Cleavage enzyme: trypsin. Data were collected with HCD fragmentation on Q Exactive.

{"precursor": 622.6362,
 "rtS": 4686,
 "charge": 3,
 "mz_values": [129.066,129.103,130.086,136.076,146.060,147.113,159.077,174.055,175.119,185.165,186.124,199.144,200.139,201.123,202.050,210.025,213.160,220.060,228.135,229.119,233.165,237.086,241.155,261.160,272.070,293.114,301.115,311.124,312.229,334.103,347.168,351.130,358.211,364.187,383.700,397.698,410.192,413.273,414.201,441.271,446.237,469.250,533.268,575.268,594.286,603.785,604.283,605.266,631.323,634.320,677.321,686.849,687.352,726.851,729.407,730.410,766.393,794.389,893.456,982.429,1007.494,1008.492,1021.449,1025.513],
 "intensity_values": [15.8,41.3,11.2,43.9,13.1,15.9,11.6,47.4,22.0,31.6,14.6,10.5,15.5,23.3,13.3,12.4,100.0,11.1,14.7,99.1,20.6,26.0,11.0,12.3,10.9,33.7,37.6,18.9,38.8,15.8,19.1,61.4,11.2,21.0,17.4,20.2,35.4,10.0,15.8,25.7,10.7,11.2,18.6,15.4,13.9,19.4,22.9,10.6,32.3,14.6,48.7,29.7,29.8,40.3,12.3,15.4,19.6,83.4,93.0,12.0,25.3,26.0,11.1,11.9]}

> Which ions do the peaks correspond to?
a2 (159.077) | y1 (175.119) | b3 (301.115) | y3 (347.168) | b4 (414.201) | y4 (446.237) | y5 (533.268) | y10++ (575.268) | y11++ (603.785) | y11++ isotope (604.283) | y6 (634.320) | y12++ (677.321) | y13++ (726.851) | y9 (1021.449)

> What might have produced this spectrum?
  DANLVFGKEEETSVGDR (confident)

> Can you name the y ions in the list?
y1, y3, y4, y5, y6, y9, y10, y11, y12 and y13.